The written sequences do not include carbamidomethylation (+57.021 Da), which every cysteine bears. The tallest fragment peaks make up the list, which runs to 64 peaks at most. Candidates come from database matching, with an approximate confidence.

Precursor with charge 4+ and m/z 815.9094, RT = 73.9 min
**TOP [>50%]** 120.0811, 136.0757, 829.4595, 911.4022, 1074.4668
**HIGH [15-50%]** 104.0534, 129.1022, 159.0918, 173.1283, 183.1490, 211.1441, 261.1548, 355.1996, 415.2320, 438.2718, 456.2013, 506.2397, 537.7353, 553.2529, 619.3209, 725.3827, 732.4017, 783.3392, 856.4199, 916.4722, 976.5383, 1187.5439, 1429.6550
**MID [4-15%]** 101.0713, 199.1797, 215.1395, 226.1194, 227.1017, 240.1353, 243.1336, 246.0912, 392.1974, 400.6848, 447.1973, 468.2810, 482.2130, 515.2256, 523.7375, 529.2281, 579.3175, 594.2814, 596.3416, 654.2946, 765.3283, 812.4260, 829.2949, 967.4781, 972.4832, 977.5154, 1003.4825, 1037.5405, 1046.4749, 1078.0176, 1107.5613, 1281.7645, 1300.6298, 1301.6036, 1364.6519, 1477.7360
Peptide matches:
1. TGWHATEQYLIEPEKIQEMFPLLNMNK | near certain
PTMs: none | Monoisotopic mass: 3259.6046 Da | Precursor mass error: +1.2 ppm | Intensity explained: 84% | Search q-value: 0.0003 | Taxon: Homo sapiens | Neutral mass: 3259.608 Da | Order not fixed by the main ion series: T1-H4, P13-K15, Q17-E18, N26-K27
Identified fragments: y(7) (829.4595), imm. Y (136.0757), imm. F (120.0811), b(8) (911.4022), b(9) (1074.4668), y(1)-H2O (129.1022), y(7)^2 (415.2320), y(15)^2 (916.4722), b(10) (1187.5439), b(9)^2 (537.7353), y(5) (619.3209), internal PEKIQE (725.3827), y(4) (506.2397), imm. W (159.0918), y(6) (732.4017), y(8) (976.5383), b(5) (553.2529), b(8)^2 (456.2013), internal PL (211.1441), imm. M (104.0534), y(2) (261.1548), internal PL-CO (183.1490), b(12) (1429.6550), internal PLLN (438.2718), b(7) (783.3392), internal PEKI (468.2810), y(16)-NH3^2 (972.4832), y(9) (1107.5613), b(11) (1300.6298), b(10)^2 (594.2814), b(4) (482.2130), internal EP (227.1017), y(7)-NH3 (812.4260), b(8)-H2O^2 (447.1973), y(11) (1364.6519), y(3) (392.1974), internal IE (243.1336), internal IE-CO (215.1395), imm. Q (101.0713), b(6) (654.2946), internal NM (246.0912), y(12) (1477.7360), b(9)-NH3^2 (529.2281), y(17)^2 (1037.5405), b(7)-H2O (765.3283), internal PEKIQ (596.3416)

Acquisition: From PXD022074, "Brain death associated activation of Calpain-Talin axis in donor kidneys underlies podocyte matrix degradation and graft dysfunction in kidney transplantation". Sample organism: Homo sapiens. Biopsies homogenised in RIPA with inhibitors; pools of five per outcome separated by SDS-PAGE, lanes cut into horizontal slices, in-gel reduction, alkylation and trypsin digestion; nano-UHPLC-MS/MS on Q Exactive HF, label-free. Conditions of this sample: run type: fraction series; material: kidney cortex biopsy, pooled; fraction: gel slice 08. Protease for the digest: trypsin. Instrument = Q Exactive HF.